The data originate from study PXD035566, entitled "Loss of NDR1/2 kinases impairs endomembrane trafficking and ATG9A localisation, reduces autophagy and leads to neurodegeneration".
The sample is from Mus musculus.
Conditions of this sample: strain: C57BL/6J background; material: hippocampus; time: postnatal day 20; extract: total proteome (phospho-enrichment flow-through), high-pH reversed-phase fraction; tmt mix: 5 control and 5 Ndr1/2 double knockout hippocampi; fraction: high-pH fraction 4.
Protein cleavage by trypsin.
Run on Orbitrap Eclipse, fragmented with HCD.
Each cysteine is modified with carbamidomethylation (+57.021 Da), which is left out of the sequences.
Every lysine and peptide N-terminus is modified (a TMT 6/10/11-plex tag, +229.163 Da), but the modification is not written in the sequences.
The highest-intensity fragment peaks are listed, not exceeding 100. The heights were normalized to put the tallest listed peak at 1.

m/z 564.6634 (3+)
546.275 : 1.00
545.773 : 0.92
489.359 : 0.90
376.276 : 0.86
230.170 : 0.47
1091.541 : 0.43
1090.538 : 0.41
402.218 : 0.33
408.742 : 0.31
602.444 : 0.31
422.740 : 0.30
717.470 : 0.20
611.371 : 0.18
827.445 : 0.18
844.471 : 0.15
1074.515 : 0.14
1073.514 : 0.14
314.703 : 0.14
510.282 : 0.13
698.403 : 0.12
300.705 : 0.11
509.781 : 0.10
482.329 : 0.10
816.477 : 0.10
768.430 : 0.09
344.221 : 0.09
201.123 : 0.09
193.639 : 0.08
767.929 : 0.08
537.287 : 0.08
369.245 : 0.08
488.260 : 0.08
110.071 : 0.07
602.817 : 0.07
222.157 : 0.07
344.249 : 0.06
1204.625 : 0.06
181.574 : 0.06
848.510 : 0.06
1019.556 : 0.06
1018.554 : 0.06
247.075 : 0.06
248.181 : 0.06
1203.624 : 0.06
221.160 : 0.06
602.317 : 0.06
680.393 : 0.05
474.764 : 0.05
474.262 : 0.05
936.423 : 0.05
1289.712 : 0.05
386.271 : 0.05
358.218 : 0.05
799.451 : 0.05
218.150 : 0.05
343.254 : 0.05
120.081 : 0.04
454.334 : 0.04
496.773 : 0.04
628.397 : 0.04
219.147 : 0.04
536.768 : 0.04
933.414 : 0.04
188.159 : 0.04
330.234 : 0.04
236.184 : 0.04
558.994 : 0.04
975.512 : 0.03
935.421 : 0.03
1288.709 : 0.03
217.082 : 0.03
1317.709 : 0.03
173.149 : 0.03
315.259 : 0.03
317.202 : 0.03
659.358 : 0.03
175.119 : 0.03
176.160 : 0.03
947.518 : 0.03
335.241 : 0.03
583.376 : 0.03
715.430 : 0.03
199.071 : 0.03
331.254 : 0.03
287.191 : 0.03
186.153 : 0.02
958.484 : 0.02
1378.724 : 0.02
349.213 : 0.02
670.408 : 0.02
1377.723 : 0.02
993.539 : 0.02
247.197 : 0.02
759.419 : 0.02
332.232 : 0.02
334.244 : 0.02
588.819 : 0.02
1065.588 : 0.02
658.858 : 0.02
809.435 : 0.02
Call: RLESEMDILK
Match confidence: 99%
Could also be: -
Modified residues: only the fixed ones
Formula: C68[13C]8H132N16[15N]2O22S
Calculated mass: 1690.9693 Da
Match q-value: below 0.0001
From protein: RAB11-binding protein RELCH (Relch, Q148V7)
Neutral mass: 1690.968 Da
Peaks accounted for:
b1^2: 193.639
internal-ES-H2O: 199.071
internal-ES: 217.082
cleaved tag: 230.170
internal-MD: 247.075
b3^2: 314.703
b4-H2O^2: 349.213
b4^2: 358.218
y1: 376.276
b1: 386.271
b5^2: 422.740
b2-NH3: 482.329
b6^2: 488.260
y2: 489.359
b7-H2O^2: 536.768
b7^2: 545.773
b7^2 isotope: 546.275
precursor-NH3^3: 558.994
b8^2: 602.317
y3: 602.444
b8^2 isotope: 602.817
b3-NH3: 611.371
b3: 628.397
b9^2: 658.858
b9^2 isotope: 659.358
b4-NH3: 698.403
b4: 715.430
y4: 717.470
a5: 816.477
b5-NH3: 827.445
b5: 844.471
y5: 848.510
a6: 947.518
b6-NH3: 958.484
b6: 975.512
b7-NH3: 1073.514
b7-NH3 isotope: 1074.515
b7: 1090.538
b7 isotope: 1091.541
b8: 1203.624
b8 isotope: 1204.625
y9-H2O: 1288.709
y9-H2O isotope: 1289.712